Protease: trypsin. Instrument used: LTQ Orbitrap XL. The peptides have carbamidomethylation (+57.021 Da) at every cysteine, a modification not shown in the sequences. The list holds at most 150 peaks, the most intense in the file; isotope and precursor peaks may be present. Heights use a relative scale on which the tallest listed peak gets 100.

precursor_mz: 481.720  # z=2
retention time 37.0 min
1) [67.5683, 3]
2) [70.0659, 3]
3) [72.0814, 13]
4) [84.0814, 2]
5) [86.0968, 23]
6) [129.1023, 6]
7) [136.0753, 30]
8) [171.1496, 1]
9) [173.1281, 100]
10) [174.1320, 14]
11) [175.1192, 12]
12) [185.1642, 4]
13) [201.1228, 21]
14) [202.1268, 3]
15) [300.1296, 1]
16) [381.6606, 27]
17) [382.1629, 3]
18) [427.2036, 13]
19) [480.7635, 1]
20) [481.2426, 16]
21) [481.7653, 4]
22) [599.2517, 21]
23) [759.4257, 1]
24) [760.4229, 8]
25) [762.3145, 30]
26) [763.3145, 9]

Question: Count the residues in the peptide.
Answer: 8 residues long.

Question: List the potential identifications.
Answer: SLYGDHDR - 98%

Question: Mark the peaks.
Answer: 173.1281 [a2], 136.0753 [imm Y], 762.3145 [y6], 381.6606 [y6^2+], 86.0968 [imm L/I], 201.1228 [b2], 599.2517 [y5], 174.1320 [a2 13C], 427.2036 [y3], 175.1192 [y1], 763.3145 [y6 13C], 382.1629 [y6^2+ 13C], 202.1268 [b2 13C], 300.1296 [y5^2+]

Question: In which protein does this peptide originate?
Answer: Acetyl-coenzyme A synthetase 1 (acsA1, Q88EH6), residues 476 to 483.

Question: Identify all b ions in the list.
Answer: b2.

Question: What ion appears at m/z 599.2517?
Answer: You are looking at y5 at m/z 599.2517, which corresponds to the last 5 residues (GDHDR), charge 1+.

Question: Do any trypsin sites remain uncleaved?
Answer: Count: 0.